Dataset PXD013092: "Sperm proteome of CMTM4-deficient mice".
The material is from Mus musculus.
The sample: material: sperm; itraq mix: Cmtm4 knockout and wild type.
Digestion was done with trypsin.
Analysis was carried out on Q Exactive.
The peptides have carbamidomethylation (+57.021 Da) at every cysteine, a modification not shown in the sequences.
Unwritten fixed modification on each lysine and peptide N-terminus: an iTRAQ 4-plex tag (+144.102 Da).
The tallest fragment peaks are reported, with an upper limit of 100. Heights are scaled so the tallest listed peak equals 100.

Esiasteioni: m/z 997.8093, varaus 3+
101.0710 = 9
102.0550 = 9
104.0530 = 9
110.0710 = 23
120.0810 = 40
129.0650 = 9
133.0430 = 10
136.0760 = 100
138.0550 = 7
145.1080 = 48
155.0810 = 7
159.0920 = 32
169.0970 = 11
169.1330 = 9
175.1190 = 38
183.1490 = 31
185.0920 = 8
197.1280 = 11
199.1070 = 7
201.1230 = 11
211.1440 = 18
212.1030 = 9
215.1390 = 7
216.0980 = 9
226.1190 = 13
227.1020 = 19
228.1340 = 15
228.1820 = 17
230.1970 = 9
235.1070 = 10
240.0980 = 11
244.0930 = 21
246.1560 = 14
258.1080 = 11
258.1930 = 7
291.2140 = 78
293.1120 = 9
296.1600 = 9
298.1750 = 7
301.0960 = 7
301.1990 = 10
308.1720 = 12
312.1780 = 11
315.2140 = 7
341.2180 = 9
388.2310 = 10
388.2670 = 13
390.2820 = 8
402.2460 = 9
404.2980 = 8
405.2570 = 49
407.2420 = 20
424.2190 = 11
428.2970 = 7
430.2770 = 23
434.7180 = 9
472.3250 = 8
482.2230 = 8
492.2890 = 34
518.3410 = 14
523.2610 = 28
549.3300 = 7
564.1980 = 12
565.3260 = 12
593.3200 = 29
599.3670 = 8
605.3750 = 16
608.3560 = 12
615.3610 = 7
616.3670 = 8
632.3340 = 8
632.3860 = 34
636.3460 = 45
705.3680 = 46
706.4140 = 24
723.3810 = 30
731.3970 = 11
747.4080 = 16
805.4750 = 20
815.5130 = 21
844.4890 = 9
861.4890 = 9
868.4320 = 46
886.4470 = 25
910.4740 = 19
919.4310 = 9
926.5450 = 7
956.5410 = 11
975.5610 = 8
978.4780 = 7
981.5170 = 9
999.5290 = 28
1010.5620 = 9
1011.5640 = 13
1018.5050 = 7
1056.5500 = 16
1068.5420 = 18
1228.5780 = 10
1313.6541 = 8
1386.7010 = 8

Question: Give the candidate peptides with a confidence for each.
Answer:
1) YTNLSYIGEGAYGMVCSAYDNLNK | 0.99

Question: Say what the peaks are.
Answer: 102.0550: immonium E, 104.0530: immonium M, 133.0430: immonium C(cam), 136.0760: immonium Y, 145.1080: tag ion, 240.0980: int EGA-H2O, 244.0930: int GEG, 258.1080: int EGA, 291.2140: y1, 308.1720: b1, 388.2310: y2-NH3, 405.2570: y2, 518.3410: y3, 523.2610: b3, 608.3560: a4, 615.3610: y4-NH3, 632.3860: y4, 636.3460: b4, 705.3680: b5-H2O, 723.3810: b5, 747.4080: y5, 868.4320: b6-H2O, 886.4470: b6, 910.4740: y6, 981.5170: y7, 999.5290: b7, 1056.5500: b8, 1068.5420: y8, 1228.5780: y9, 1313.6541: b11

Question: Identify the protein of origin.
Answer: Mitogen-activated protein kinase 1 (Mapk1, P63085), residues 23 to 46; the same sequence is also encoded elsewhere (other genes: 1).

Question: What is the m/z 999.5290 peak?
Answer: mz=999.5290; ion=b7; description=the first 7 residues (YTNLSYI), charge 1+

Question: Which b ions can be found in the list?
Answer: b1, b3, b4, b5, b6, b7, b8 and b11.

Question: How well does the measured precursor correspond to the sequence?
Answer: By calculation the m/z is 997.8084, which means an error of +0.9 ppm.